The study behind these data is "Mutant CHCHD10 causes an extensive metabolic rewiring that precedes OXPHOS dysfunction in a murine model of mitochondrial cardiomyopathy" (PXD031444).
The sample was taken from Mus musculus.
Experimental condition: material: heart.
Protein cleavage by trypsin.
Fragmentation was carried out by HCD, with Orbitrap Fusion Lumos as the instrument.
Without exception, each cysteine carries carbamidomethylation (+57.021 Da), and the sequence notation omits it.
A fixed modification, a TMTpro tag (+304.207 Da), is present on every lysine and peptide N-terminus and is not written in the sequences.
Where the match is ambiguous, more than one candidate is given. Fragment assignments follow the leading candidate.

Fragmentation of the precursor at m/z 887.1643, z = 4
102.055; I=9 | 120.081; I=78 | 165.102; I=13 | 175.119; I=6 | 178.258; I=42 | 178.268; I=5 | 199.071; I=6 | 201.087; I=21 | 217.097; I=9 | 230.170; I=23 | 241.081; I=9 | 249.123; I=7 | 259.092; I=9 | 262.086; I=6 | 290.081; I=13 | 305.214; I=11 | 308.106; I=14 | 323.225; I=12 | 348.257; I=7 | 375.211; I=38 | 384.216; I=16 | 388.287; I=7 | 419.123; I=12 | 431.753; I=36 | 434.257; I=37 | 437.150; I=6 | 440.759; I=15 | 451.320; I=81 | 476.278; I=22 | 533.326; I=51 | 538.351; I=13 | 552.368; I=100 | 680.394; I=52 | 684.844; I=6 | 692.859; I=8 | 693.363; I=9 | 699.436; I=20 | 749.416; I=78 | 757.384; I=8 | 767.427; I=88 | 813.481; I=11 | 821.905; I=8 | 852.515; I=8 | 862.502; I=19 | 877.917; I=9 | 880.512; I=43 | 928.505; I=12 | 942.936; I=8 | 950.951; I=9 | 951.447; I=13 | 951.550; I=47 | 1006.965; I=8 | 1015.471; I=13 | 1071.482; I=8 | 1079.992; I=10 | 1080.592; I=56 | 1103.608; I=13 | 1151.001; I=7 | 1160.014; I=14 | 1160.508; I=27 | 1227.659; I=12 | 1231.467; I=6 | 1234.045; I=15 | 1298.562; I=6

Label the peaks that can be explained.
y1 +K 451.320
y2 +T 552.368
y3 +F 699.436
y4 +N 813.481
y5 +D 928.505
y9^2 692.859
y10^2 +E 757.384
y11^2 +E 821.905
y13^2 +EE 950.951
y14^2 +E 1015.471
y15^2 +E 1079.992
y16^2 +C 1160.014
b1 +E 434.257
b2 +V 533.326
b3 +F 680.394
b4 +S 767.427
b5 +L 880.512
b6 +A 951.550
b7 +E 1080.592
b8 +F 1227.659
y12-17^2 877.917
y14-17^2 1006.965
y15-17^2 1071.482
b4-18 749.416
b5-18 862.502
a5 852.515
internal AE 201.087
internal EE-18 241.081
internal FT 249.123
internal EE 259.092
internal CE-28 262.086
internal CE 290.081
internal FC 308.106
internal CEE 419.123
internal EFC 437.150
imm(E) 102.055
imm(F) 120.081
cleaved tag 305.214
y9^2 iso1 693.363
y13^2 iso1 951.447
y16^2 iso1 1160.508

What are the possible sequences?
EVFSLAEFCEEEEEERQGDDNFTK 90%